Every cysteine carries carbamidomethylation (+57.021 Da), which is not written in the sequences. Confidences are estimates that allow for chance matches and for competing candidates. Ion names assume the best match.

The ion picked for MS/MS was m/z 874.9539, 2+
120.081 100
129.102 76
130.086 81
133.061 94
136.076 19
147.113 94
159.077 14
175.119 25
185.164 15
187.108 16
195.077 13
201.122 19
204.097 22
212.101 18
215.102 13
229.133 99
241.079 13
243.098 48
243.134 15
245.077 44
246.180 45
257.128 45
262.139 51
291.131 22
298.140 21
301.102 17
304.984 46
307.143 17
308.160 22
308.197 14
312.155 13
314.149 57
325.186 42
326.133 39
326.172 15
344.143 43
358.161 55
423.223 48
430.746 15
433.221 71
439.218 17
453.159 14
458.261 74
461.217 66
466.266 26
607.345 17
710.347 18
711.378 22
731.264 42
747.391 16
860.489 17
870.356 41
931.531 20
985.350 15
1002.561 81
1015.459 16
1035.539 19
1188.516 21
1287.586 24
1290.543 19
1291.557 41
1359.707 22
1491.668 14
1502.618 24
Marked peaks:
| m/z | ion |
|---|---|
| 133.061 | y1 |
| 204.097 | y2 |
| 291.131 | y3 |
| 212.101 | b2 |
| 325.186 | b3 |
| 747.391 | b7 |
| 860.489 | b8 |
| 931.531 | b9 |
| 1002.561 | b10 |
| 1359.707 | b13 |
| 195.077 | b2-NH3 |
| 308.160 | b3-NH3 |
Peptide candidates:
* NPLPPLDLAALEDVSAN (0.99)
Molecular formula: C77H125N19O27; Calculated monoisotopic mass: 1747.8992 Da; Mass error: -3.4 ppm; Explained intensity: 17%; Cleavage: one end was not made by the enzyme

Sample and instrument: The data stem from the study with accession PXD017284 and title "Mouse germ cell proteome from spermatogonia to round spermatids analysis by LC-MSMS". The material is from Mus musculus. Proteolytic enzyme: trypsin. These are HCD spectra acquired on Q Exactive HF.